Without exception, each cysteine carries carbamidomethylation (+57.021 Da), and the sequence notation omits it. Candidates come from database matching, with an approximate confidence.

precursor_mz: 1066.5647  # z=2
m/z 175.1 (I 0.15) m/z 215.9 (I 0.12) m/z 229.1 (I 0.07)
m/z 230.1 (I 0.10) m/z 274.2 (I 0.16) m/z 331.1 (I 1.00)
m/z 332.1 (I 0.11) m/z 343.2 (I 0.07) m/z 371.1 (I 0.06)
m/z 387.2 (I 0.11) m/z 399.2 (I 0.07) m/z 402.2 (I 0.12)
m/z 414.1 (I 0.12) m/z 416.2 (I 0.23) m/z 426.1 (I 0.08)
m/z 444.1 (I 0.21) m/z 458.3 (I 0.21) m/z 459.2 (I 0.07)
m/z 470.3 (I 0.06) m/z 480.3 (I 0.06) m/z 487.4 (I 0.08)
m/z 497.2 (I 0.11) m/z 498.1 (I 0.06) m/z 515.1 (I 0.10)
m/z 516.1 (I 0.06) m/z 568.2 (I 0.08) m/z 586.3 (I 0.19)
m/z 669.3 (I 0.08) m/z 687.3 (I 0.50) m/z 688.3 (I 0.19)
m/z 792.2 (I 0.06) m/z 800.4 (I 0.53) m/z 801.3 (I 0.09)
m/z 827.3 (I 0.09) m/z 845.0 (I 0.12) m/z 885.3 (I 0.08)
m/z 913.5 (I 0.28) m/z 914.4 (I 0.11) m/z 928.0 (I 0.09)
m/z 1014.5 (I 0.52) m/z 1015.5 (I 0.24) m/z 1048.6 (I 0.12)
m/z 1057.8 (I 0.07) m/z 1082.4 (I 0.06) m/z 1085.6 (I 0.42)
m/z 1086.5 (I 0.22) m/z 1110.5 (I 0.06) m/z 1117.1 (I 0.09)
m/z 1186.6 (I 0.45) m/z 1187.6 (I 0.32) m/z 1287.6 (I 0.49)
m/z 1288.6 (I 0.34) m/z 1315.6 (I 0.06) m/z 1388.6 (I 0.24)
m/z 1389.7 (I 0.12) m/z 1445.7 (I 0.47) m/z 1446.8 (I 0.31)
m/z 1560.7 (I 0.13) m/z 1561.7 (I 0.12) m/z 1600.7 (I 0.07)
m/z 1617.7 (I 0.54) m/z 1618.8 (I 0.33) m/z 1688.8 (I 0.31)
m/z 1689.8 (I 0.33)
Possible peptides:
1) TNDIAGDGTTTATLLTQAIVR - 99%
Cleavages seen: 18 of 20
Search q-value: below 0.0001
Protein: Chaperonin GroEL (groEL, D6GT67)
Residues: 80-100
Residues whose order the peaks leave open: T1-N2, D7-G8
Ions assigned: 175.1 -> y1; 215.9 -> b2; 274.2 -> y2; 331.1 -> b3; 387.2 -> y3; 416.2 -> a4; 426.1 -> b4-H2O; 444.1 -> b4; 458.3 -> y4; 459.2 -> y4 isotope; 497.2 -> b5-H2O; 515.1 -> b5; 568.2 -> y5-H2O; 586.3 -> y5; 669.3 -> b7-H2O or y6-H2O; 687.3 -> y6; 688.3 -> y6 isotope; 800.4 -> y7; 801.3 -> y7 isotope; 827.3 -> b9-H2O; 845.0 -> y17 2+ or b9; 913.5 -> y8; 914.4 -> y8 isotope; 1014.5 -> y9; 1015.5 -> y9 isotope; 1085.6 -> y10; 1086.5 -> y10 isotope; 1186.6 -> y11; 1187.6 -> y11 isotope; 1287.6 -> y12; 1288.6 -> y12 isotope; 1315.6 -> b14-NH3; 1388.6 -> y13; 1389.7 -> y13 isotope; 1445.7 -> y14 or b15; 1560.7 -> y15; 1561.7 -> y15 isotope; 1600.7 -> y16-NH3; 1617.7 -> y16; 1618.8 -> y16 isotope; 1688.8 -> y17; 1689.8 -> y17 isotope

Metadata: Derived from Filifactor alocis. Sample details: material: cells; medium: fastidious anaerobe agar; time: 3 days; extract: tryptic digest (PreOmics iST). Digestion enzyme: trypsin. Instrument used: Orbitrap Fusion. Fragmentation used: HCD. Fragments were measured at unit resolution, so match them within 0.5 m/z.